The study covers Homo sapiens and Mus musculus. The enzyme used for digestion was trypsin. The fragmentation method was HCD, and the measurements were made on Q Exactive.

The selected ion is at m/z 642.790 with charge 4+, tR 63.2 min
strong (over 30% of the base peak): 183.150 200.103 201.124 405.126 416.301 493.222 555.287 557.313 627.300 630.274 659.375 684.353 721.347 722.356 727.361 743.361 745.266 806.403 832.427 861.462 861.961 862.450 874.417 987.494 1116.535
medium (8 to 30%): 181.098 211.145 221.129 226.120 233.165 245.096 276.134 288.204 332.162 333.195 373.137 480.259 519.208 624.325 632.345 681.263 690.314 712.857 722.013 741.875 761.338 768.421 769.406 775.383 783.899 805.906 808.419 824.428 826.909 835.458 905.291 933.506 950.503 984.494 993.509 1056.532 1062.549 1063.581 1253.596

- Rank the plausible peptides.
  #1 M[Oxidation]PC[Carbamidomethyl]PQDC[Carbamidomethyl]PISLHELMIHC[Carbamidomethyl]WK 0.99

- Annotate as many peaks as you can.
  181.098 (b2-CH4SO), 245.096 (b2), 333.195 (y2), 405.126 (b3), 493.222 (y3), 555.287 (y13(3+)), 627.300 (y9(2+)), 630.274 (y4), 681.263 (b6-CH4SO), 722.013 (y17(3+)), 727.361 (y11(2+)), 743.361 (y5), 745.266 (b6), 775.383 (y12-NH3(2+)), 783.899 (y12(2+)), 832.427 (y13(2+)), 874.417 (y6), 905.291 (b7), 987.494 (y7), 1116.535 (y8), 1253.596 (y9)